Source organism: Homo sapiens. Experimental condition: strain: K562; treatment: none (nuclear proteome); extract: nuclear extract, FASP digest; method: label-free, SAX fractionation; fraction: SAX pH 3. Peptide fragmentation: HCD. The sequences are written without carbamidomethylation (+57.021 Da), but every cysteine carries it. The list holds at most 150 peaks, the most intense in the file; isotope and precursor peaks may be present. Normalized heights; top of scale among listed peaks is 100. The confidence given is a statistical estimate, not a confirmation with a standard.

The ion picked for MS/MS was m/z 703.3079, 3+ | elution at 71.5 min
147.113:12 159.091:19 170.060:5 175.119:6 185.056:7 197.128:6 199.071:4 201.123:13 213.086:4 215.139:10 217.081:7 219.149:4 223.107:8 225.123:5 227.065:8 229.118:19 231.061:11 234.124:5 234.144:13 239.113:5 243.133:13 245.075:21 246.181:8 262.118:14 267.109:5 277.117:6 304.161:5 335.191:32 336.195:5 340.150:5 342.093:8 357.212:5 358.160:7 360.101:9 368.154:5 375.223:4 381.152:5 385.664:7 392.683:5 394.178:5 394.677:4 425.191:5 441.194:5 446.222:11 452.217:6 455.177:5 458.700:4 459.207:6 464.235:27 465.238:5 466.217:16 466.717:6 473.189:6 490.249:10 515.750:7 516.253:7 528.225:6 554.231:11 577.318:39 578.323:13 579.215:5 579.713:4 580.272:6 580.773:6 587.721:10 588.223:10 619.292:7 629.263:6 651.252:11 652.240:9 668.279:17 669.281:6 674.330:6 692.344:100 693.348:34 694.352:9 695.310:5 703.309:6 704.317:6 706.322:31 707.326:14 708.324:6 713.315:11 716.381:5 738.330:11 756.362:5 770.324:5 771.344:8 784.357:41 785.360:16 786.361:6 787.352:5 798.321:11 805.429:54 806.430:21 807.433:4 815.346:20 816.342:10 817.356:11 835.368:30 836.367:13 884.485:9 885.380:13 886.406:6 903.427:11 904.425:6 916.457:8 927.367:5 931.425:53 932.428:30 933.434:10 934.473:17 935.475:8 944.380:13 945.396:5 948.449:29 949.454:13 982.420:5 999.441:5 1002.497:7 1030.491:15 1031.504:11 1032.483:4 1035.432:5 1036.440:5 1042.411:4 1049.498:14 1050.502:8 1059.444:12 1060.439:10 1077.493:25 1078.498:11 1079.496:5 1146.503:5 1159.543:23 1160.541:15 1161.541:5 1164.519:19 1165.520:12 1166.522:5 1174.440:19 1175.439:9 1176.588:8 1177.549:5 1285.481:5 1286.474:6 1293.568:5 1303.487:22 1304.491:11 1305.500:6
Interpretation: WTHENFEDDELDIETSK
Certainty: confident
Alternative assignments: -
Modified residues: none
Precursor error: +0.0 ppm
Share of listed intensity explained: 55%
Cleavages seen: 14 of 16
Protein match: Probable JmjC domain-containing histone demethylation protein 2C (JMJD1C, Q15652)
Residues: 1787-1803
Species: Homo sapiens
Fragment matches:
147.113 → y1
234.144 → y2
335.191 → y3
464.235 → y4
577.318 → y5
692.344 → y6
805.429 → y7
934.473 → y8
1049.498 → y9
1164.519 → y10
1293.568 → y11
425.191 → b3
554.231 → b4
668.279 → b5
815.346 → b6
944.380 → b7
1174.440 → b9
587.721 → b9^2+
1303.487 → b10
652.240 → b10^2+
446.222 → y4-H2O
674.330 → y6-H2O
916.457 → y8-H2O
1032.483 → y9-NH3
516.253 → y9-H2O^2+
1146.503 → y10-H2O
651.252 → b5-NH3
798.321 → b6-NH3
927.367 → b7-NH3
579.215 → b9-NH3^2+
1285.481 → b10-H2O
1286.474 → b10-NH3
787.352 → a6
703.309 → p^3+
201.123 → internal LD-CO
215.139 → internal EL-CO
217.081 → internal ED-CO
225.123 → internal EL-H2O
227.065 → internal ED-H2O
229.118 → internal LD
231.061 → internal DD
234.124 → internal NF-CO
239.113 → internal TH
243.133 → internal EL
245.075 → internal ED
262.118 → internal NF
267.109 → internal HE
277.117 → internal FE
340.150 → internal DEL-H2O
342.093 → internal EDD-H2O
358.160 → internal DEL
360.101 → internal EDD
368.154 → internal THE
381.152 → internal HEN
459.207 → internal DIET
473.189 → internal DDEL
159.091 → Imm-W
336.195 → y3 13C
465.238 → y4 13C
578.323 → y5 13C
579.713 → b9-NH3^2+ 13C
588.223 → b9^2+ 13C
669.281 → b5 13C
693.348 → y6 13C
694.352 → y6 13C2
806.430 → y7 13C
807.433 → y7 13C2
935.475 → y8 13C
1050.502 → y9 13C
1165.520 → y10 13C
1166.522 → y10 13C2
1175.439 → b9 13C
1304.491 → b10 13C
1305.500 → b10 13C2